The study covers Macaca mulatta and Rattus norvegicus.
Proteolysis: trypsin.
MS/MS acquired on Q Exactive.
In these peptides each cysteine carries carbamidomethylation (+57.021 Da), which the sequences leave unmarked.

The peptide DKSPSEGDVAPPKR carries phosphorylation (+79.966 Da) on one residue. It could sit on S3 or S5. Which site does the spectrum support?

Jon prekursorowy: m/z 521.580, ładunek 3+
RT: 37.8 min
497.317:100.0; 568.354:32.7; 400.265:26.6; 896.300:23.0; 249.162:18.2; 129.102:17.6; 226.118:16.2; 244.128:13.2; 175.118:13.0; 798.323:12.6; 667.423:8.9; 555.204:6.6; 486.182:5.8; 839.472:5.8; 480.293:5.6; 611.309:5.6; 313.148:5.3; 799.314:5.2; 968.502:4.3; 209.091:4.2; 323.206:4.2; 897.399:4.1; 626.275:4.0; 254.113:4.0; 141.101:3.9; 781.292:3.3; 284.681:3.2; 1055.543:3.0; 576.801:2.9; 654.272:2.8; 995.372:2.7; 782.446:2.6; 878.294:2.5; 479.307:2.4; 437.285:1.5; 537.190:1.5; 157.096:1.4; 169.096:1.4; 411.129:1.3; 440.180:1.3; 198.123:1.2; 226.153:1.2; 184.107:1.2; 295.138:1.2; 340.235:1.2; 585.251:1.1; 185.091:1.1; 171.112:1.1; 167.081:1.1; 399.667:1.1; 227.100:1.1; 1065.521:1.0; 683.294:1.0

Site: S3. Peptide: DKS(ph)PSEGDVAPPKR. b3 at 411.129, y11^2+ at 576.801 and y10 at 1055.543 will fit S3 but will not fit S5.

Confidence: highly likely
Ions assigned:
497.317  y4
568.354  y5
400.265  y3
896.300  b8
249.162  y4^2+
226.118  b2-18
244.128  b2
175.118  y1
798.323  b8-98
667.423  y6
486.182  internal-PSEGD
839.472  y8
480.293  y4-17
611.309  y12-98^2+
313.148  b3-98
968.502  y9
323.206  internal-PPK
897.399  b9-98
626.275  b6-98
141.101  internal-AP-28
284.681  y5^2+
1055.543  y10
576.801  y11^2+
995.372  b9
782.446  y7
878.294  b8-18
479.307  y4-18
157.096  internal-PS-28
169.096  internal-AP
411.129  b3
226.153  internal-PK
585.251  internal-PSEGDV
185.091  internal-PS
171.112  internal-VA
167.081  internal-PS-18
399.667  b8-98^2+
227.100  b2-17
683.294  b7-98